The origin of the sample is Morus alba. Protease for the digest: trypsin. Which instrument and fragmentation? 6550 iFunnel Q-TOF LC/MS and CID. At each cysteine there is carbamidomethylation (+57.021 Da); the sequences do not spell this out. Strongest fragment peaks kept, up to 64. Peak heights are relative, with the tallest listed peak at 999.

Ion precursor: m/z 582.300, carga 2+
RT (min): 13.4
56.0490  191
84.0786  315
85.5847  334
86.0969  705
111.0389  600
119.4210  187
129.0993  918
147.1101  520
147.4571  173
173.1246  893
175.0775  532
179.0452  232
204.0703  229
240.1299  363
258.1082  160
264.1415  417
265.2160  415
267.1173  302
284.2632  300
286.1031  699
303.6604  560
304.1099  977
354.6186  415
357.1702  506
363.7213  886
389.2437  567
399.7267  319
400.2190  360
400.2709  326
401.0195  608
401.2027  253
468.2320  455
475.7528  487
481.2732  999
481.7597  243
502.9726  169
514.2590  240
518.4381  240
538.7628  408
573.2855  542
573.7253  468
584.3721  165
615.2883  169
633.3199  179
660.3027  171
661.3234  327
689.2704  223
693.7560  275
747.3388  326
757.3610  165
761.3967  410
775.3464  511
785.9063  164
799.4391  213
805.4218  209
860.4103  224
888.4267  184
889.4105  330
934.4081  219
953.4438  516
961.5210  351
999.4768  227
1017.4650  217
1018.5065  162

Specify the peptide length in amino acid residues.
Residues: 10.

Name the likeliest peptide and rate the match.
SDTVKEDIEK
ID confidence: probable

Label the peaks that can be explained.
[(147.1101, "y1"), (389.2437, "y3"), (633.3199, "y5"), (761.3967, "y6"), (961.5210, "y8"), (481.2732, "y8^2"), (304.1099, "b3"), (775.3464, "b7"), (888.4267, "b8"), (1017.4650, "b9"), (615.2883, "y5-18"), (286.1031, "b3-18"), (514.2590, "b5-17"), (999.4768, "b9-18"), (573.2855, "precursor-18^2"), (86.0969, "L/I immonium")]

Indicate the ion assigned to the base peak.
m/z 481.2732 is due to y8^2, that is, the last 8 residues (TVKEDIEK), charge 2+.

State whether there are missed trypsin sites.
n = 1; after K5.

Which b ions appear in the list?
b3, b7, b8 and b9.

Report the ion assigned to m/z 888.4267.
The peak at m/z 888.4267 is b8: the first 8 residues (SDTVKEDI), charge 1+.